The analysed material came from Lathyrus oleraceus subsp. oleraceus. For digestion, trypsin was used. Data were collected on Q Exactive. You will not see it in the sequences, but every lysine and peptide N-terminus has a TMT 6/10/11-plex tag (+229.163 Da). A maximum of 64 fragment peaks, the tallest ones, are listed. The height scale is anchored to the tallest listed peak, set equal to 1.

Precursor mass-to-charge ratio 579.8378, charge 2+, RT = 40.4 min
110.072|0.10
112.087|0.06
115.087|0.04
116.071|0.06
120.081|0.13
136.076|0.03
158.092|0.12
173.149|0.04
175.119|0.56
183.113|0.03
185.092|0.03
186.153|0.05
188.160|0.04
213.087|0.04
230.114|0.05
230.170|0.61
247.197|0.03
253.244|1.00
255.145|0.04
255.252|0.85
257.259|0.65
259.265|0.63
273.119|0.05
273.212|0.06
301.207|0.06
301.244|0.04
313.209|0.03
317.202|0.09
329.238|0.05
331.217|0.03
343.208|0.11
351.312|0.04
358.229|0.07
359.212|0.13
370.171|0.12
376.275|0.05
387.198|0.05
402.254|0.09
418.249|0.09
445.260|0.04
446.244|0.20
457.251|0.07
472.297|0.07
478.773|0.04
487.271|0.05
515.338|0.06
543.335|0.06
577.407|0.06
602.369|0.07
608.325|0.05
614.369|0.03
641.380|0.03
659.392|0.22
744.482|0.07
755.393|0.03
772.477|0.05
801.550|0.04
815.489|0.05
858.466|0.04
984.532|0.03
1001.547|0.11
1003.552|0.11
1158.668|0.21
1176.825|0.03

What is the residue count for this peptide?
Length: 9 residues.

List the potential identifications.
ATLSGLPDR
Confidence: secure

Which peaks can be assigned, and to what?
{"y1": 175.119, "y3": 387.198, "y8": 858.466, "b1": 301.207, "b2": 402.254, "b3": 515.338, "b4": 602.369, "b5": 659.392, "b6": 772.477, "y1-NH3": 158.092, "y2-NH3": 273.119, "y3-NH3": 370.171, "b5-H2O": 641.380, "a1": 273.212, "a6": 744.482, "prec": 1158.668, "immonium R-NH3": 112.087, "tag ion": 230.170}